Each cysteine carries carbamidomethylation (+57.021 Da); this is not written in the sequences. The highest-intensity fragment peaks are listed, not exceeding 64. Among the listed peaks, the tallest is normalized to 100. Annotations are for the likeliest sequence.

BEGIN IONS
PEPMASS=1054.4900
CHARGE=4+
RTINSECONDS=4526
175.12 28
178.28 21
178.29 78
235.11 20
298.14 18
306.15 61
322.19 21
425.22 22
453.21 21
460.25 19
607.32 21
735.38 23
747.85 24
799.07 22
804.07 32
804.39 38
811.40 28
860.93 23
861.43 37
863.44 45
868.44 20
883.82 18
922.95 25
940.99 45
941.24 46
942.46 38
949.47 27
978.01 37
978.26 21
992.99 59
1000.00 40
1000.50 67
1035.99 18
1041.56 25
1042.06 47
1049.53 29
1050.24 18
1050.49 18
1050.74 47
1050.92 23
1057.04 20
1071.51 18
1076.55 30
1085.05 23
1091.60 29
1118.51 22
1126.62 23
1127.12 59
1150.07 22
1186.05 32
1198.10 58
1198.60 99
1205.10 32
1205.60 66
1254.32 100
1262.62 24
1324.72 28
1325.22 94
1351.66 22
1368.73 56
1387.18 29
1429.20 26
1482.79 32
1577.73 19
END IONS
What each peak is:
460.25,y_4+
607.32,y_5+
735.38,y_6+
863.44,y_7+
922.95,y_17++
1035.99,b_18++
1050.24,precursor-NH3++++
1050.49,precursor-NH3++++ M+1
1050.74,precursor-NH3++++ M+2
1071.51,b_19++
1076.55,y_9+
1186.05,b_21++
1262.62,y_11+
1577.73,y_14+
Shortlist: {"TM(ox)YATLEEAIDAAREEFLADNPGIDAEDANVQQFNAQK": 0.90}
Formula: C180H276N48O67S
Calculated monoisotopic mass: 4213.9386 Da
Precursor mass error: -1.8 ppm
Matched intensity: 16%
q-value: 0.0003
Taxon: Escherichia coli
Measured neutral mass: 4213.931 Da
Stretches of unproven order: T1-L18, D20-N21, P22-I24, D25-E27, D28-A29, N30-V31, N35-K38

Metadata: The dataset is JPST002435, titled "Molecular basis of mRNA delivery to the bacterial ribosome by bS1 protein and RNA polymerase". The biological material was derived from Escherichia coli. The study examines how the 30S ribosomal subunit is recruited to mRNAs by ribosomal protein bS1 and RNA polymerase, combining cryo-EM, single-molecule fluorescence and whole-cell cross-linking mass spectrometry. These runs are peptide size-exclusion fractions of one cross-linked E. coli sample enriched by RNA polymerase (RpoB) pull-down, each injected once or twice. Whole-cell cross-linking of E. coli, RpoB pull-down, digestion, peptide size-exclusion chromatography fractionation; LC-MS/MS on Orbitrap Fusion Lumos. Experimental condition: fraction: peptide SEC fraction 5. Digestion of the proteins employed trypsin. Fragmentation was carried out by HCD, with Orbitrap Fusion Lumos as the instrument.